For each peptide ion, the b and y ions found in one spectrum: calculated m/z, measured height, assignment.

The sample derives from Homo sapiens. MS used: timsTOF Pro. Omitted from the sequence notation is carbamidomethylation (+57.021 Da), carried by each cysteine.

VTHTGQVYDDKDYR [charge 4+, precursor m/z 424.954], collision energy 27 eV
227.108 56 y_3(2+)
338.182 100 y_2
348.669 33 y_5(2+)
406.183 46 y_6(2+)
453.209 71 y_3
487.714 62 y_7(2+)
496.251 37 b_5
537.249 35 y_8(2+)
581.304 53 y_4
624.310 42 b_6
629.789 31 y_10(2+)
680.312 38 y_11(2+)
696.331 51 y_5
723.378 17 b_7
811.358 66 y_6
974.421 76 y_7
1073.490 27 y_8

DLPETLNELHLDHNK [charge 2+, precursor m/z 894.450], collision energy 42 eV
326.171 43 b_3
398.215 100 y_3
513.242 64 y_4
556.261 59 b_5
626.326 74 y_5
763.385 53 y_6
783.388 42 b_7
876.469 41 y_7
912.431 45 b_8
1005.511 53 y_8
1025.515 36 b_9
1119.554 22 y_9
1162.574 44 b_10
1275.658 38 b_11
1559.781 55 y_13

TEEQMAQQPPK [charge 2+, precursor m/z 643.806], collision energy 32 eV
231.098 74 b_2
341.218 86 y_3
469.277 89 y_4
488.199 72 b_4
597.336 83 y_5
619.239 72 b_5
668.373 78 y_6
690.276 42 b_6
799.413 100 y_7
927.472 30 y_8
1056.514 67 y_9

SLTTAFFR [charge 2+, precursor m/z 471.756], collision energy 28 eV
322.187 41 y_2
403.219 58 b_4
469.256 75 y_3
540.293 32 y_4
641.341 83 y_5
742.388 100 y_6

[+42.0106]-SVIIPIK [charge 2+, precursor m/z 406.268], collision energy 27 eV
229.118 75 b_2
260.197 100 y_2
357.250 61 y_3
470.334 93 y_4
583.418 72 y_5

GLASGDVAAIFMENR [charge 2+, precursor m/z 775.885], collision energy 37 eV
418.204 36 y_3
501.230 60 b_6
549.245 100 y_4
600.299 88 b_7
671.336 48 b_8
696.313 40 y_5
742.373 25 b_9
809.397 28 y_6
880.435 34 y_7
951.472 70 y_8
1050.540 20 y_9
1165.567 79 y_10
1222.589 17 y_11
1309.620 22 y_12
1380.658 31 y_13

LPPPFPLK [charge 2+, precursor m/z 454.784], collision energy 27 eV
260.197 7 y_2
357.250 34 y_3
504.318 25 y_4
552.318 25 b_5
601.371 26 y_5
649.371 11 b_6
698.424 100 y_6
795.476 15 y_7

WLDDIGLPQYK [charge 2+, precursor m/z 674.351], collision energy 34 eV
438.235 43 y_3
530.225 72 b_4
535.287 100 y_4
648.372 18 y_5
705.393 47 y_6
818.477 62 y_7
1048.531 16 y_9

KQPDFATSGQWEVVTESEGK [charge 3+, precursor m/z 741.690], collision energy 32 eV
333.177 100 y_3
469.241 23 b_4
623.796 25 b_11(2+)
650.299 87 y_6
674.823 50 y_12(2+)
718.339 58 y_13(2+)
749.368 49 y_7
788.394 50 b_7
804.381 19 y_15(2+)
848.436 30 y_8
875.426 30 b_8
932.447 60 b_9
945.947 52 b_17(2+)
977.479 28 y_9
983.955 6 y_18(2+)
1060.506 12 b_10
1163.558 28 y_10
1348.638 65 y_12

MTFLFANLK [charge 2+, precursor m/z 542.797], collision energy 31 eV
374.240 65 y_3
445.277 19 y_4
592.345 100 y_5
705.429 50 y_6
852.498 41 y_7
953.545 36 y_8

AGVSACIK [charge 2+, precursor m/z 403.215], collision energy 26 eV
260.197 23 y_2
420.228 30 y_3
491.265 47 y_4
578.297 100 y_5
677.365 22 y_6
734.387 83 y_7

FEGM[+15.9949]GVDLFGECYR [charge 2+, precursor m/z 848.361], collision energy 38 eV
338.182 53 y_2
481.175 78 b_4
627.255 47 y_4
637.265 38 b_6
684.277 63 y_5
831.345 50 y_6
865.376 100 b_8
944.429 14 y_7
1059.456 41 y_8
1215.546 34 y_10